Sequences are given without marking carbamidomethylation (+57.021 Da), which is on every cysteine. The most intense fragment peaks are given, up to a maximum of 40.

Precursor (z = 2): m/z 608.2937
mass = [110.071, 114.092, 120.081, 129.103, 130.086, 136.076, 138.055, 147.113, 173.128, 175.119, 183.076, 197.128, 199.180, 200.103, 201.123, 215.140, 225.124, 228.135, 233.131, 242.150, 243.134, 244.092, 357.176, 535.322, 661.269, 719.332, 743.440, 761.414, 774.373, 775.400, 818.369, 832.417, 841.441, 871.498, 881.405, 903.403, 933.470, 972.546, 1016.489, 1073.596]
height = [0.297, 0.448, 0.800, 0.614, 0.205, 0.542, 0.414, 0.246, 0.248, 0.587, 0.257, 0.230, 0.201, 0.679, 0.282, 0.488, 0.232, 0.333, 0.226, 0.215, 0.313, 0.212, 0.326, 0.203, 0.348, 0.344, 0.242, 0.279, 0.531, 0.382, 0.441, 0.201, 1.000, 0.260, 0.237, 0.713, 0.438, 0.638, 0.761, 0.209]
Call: AQIEIYYCR (0.99)
PTMs: only the fixed ones | Molecular formula: C54H82N14O16S | Precursor mass error: -2.1 ppm | Intensity explained: 23% | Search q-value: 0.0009 | Taxon: Vibrio cholerae | Order not shown by the fragments: A1-Q2, E4-C8
What each peak is: [(136.08, "immonium Y"), (175.12, "y1"), (183.08, "b2-17"), (200.10, "b2"), (903.40, "y6"), (1016.49, "y7")]

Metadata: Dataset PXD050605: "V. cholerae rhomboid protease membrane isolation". Sample organism: Vibrio cholerae O1 biovar El Tor str. N16961. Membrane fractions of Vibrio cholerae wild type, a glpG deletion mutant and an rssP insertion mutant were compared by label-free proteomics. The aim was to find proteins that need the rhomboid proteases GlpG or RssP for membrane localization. Conditions of this sample: strain: N16961; material: membrane fraction; fraction: gel band 10. For digestion, trypsin was used. Instrument | Orbitrap Fusion Lumos.